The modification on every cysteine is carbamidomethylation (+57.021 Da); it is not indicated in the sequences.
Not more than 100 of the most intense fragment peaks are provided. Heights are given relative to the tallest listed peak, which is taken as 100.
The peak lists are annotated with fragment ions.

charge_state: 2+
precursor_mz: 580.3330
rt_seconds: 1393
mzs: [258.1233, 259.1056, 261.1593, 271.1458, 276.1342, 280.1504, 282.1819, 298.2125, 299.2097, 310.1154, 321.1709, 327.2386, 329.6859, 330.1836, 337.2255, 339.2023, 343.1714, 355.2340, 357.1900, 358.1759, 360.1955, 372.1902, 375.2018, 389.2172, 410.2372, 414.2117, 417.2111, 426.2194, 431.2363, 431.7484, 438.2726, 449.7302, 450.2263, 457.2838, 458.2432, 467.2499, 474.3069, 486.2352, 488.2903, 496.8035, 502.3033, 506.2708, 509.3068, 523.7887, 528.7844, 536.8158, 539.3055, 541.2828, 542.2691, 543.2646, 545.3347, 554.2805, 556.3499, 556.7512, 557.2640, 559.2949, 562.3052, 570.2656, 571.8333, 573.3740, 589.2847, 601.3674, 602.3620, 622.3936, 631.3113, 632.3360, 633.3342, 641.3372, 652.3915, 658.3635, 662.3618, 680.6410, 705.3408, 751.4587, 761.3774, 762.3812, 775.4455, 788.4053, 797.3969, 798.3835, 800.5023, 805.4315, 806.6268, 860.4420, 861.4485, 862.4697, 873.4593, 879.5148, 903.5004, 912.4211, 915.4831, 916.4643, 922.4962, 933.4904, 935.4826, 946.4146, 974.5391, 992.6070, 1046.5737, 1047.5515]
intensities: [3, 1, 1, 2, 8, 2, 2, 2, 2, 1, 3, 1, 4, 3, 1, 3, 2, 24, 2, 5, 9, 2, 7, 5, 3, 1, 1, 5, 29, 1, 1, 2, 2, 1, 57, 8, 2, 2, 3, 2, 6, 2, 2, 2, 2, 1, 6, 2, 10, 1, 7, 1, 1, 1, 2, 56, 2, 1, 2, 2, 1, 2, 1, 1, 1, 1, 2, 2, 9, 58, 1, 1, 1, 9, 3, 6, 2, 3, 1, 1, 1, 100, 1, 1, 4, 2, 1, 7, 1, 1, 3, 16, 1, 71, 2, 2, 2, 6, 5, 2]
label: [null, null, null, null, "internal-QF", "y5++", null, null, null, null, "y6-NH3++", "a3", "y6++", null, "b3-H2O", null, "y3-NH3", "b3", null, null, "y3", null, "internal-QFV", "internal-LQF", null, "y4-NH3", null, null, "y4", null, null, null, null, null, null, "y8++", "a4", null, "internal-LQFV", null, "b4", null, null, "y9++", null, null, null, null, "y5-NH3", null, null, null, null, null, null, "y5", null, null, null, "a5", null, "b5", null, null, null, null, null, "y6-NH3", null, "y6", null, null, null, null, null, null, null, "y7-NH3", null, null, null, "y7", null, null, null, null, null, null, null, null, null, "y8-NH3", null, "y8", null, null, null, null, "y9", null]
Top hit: LLQFVQANAR
Probability: 99%
Elemental formula: C52H86N16O14
Calculated monoisotopic mass: 1158.6509 Da
Precursor error: +0.4 ppm
Matched intensity: 67%
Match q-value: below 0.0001
Organism: Myxococcus xanthus
Order taken from the database: N8-R10

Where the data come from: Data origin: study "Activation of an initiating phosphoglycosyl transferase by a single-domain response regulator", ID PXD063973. Sample origin: Myxococcus xanthus DK 1622. Conditions of this sample: strain: DK1622 background; material: cells. Proteins were proteolysed with trypsin. Measured on Orbitrap Exploris 480 (HCD).